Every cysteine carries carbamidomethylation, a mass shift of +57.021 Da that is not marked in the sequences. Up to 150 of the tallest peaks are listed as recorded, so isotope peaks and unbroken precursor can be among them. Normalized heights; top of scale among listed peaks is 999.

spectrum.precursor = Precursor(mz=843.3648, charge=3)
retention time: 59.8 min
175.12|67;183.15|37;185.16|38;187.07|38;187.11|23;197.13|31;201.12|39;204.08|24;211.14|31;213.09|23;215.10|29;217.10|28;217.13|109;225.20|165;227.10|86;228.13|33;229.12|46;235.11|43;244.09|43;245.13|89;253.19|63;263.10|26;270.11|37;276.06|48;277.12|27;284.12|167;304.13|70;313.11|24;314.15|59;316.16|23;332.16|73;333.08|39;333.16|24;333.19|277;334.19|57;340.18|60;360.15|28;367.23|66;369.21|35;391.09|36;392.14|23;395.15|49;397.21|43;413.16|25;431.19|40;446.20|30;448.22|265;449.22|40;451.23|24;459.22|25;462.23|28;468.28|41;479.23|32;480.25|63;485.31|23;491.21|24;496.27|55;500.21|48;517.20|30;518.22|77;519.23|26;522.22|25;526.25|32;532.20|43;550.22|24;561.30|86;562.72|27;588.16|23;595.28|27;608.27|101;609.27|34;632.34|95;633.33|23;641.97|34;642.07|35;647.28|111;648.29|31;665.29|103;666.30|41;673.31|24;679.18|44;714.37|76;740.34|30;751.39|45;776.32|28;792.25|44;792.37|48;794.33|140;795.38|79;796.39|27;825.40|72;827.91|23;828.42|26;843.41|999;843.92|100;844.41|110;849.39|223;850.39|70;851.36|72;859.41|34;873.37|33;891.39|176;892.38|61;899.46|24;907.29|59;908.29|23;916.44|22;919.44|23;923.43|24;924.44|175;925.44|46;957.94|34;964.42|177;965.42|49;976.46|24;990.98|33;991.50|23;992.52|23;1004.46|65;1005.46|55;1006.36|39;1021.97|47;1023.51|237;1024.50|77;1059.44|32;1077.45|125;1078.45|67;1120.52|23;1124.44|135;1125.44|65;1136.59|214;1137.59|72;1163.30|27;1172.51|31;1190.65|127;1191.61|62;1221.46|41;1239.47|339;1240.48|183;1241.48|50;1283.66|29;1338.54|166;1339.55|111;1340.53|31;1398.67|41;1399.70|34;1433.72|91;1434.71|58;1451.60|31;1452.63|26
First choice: ADPFSFEGPEIVDCDGCAIDWK - 99%
Modifications: only the fixed ones; Theoretical neutral mass: 2527.0672 Da; Explained intensity: 46%; Bonds covered: 18 of 21; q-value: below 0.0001; Taxon: Canis lupus; Measured neutral mass: 2527.073 Da
Peak labels:
y2: 333.19
y3: 448.22
y4: 561.30
y5: 632.34
y6: 792.37
y7: 849.39
y8: 964.42
y9: 1124.44
y9++: 562.72
y10: 1239.47
y11: 1338.54
y12: 1451.60
b2: 187.07
b3: 284.12
b4: 431.19
b5: 518.22
b6: 665.29
b7: 794.33
b8: 851.36
b10: 1077.45
y2-NH3: 316.16
y10-H2O: 1221.46
b5-H2O: 500.21
b6-H2O: 647.28
b7-H2O: 776.32
b10-H2O: 1059.44
b11-H2O: 1172.51
int VD-CO: 187.11
int ID-CO: 201.12
int DP: 213.09
int VD: 215.10
int FS-H2O: 217.10
int PF-CO: 217.13
int PE: 227.10
int ID: 229.12
int FS: 235.11
int PF: 245.13
int DC: 276.06
int FE: 277.12
int PFS-H2O: 314.15
int PFS: 332.16
int CDG: 333.08
int PEI: 340.18
int DPF: 360.15
int DCD: 391.09
int GPEI: 397.21
int EGPE: 413.16
int PFSF: 479.23
int PFSFE: 608.27
y2 isotope: 334.19
y3 isotope: 449.22
b5 isotope: 519.23
int PFSFE isotope: 609.27
y8 isotope: 965.42
b10 isotope: 1078.45
y9 isotope: 1125.44
y10 isotope: 1240.48
y10 2nd isotope: 1241.48
y11 isotope: 1339.55

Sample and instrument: The sample is from Canis lupus lupus. Sample conditions: material: periodontal ligament stem cells. Digestion of the proteins employed trypsin. The measurements were made on Q Exactive.